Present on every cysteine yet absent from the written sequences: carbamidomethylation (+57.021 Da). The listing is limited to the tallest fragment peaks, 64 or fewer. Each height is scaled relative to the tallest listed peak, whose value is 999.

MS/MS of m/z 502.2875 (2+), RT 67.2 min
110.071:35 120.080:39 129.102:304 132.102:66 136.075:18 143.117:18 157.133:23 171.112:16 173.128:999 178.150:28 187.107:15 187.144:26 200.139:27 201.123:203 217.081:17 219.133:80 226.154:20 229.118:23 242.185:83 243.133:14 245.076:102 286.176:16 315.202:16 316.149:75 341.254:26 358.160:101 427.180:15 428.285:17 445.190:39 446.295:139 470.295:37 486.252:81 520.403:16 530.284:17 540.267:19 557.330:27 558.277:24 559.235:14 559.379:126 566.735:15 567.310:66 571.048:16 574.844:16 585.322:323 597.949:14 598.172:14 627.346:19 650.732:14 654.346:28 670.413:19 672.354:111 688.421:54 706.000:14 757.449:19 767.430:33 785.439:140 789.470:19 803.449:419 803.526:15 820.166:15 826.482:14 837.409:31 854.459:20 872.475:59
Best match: SLDELKVSI
Estimated probability: 99%
Modifications: none | Calculated mass: 1002.5597 Da | Share of listed intensity explained: 69% | Cleavages seen: 6 of 8 | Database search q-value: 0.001 | Protein: F-BAR domain only protein 2 (FCHO2, Q0JRZ9) | Location: 373-381 | Neutral mass: 1002.560 Da | Stretches of unproven order: S1-L2, K6-V7
Ions assigned: a2 173.128, y7 803.449, b2 201.123, b7 785.439, y4 446.295, y5 559.379, DE internal 245.076, LDE internal 358.160, LK internal 242.185, DELK internal 486.252, y2 219.133, b3 316.149, y1 132.102, b8 872.475, y6 688.421, b4 445.190, ELKV internal 470.295, b7-18 767.430, LKV internal 341.254, b5 558.277, LD internal 229.118, b8-18 854.459, y6-18 670.413, b5-18 540.267, a5 530.284, y4-18 428.285, DE-28 internal 217.081, KVS internal 315.202, b4-18 427.180, VS internal 187.107, EL internal 243.133

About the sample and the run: Enzyme field: none; sample not digested. The data come from Orbitrap Fusion Lumos.